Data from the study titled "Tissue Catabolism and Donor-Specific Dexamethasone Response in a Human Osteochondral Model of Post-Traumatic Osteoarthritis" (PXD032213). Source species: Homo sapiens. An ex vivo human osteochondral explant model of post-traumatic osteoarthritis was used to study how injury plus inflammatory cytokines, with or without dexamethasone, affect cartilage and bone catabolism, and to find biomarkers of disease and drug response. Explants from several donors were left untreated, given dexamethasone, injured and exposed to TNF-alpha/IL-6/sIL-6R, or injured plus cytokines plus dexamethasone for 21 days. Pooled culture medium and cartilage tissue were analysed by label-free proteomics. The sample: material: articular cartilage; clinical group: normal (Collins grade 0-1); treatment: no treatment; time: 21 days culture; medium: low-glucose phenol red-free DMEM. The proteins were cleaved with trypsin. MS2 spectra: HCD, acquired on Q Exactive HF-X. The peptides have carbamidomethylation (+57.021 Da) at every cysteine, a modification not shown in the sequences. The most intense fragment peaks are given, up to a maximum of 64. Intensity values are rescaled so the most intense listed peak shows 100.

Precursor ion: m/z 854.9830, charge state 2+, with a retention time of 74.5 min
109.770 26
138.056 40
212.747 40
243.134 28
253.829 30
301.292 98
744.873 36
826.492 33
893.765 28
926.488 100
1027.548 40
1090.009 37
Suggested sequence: LEVQVLTPGGEGPATIK
Confidence: toss-up
Other candidates: nothing close
Precursor neutral mass: 1707.951 Da
Fragment assignments: {"926.488": "y10", "1027.548": "y11", "243.134": "b2"}